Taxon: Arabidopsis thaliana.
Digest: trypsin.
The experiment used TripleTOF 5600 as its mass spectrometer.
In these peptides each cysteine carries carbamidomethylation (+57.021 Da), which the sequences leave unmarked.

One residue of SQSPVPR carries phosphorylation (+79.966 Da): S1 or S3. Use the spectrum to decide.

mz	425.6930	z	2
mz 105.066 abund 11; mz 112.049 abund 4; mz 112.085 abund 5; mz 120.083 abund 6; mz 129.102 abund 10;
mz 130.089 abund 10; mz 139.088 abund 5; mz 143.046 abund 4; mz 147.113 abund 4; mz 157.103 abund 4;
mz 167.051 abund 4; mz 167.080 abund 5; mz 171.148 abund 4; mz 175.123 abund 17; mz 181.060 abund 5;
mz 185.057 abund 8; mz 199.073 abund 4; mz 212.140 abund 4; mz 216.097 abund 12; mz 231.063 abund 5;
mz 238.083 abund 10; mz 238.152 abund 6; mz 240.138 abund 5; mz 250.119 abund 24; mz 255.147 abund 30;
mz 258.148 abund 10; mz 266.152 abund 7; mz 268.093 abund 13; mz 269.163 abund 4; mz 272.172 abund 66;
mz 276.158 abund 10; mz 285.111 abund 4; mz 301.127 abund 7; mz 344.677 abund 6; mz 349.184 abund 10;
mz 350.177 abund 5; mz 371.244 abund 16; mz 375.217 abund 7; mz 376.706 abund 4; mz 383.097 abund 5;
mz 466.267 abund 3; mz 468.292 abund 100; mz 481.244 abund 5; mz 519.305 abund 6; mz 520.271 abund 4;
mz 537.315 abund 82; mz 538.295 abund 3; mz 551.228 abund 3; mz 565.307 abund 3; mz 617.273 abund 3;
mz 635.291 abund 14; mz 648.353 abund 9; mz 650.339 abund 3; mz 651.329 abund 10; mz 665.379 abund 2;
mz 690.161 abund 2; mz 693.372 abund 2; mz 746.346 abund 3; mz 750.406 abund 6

The residue carrying it is S3: SQS[Phospho]PVPR. Looking at b2 at 216.097 and y5 at 635.291, the match is with S3, not with S1.

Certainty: almost certain, 99%
Ion assignments: 112.09 imm R-NH3, 199.07 b2-NH3, 216.10 b2, 255.15 y2-NH3, 269.16 y5-H3PO4++, 272.17 y2, 371.24 y3, 376.71 precursor-H3PO4++, 383.10 b3, 468.29 y4, 481.24 b5-H3PO4, 537.32 y5-H3PO4, 635.29 y5, 665.38 y6-H3PO4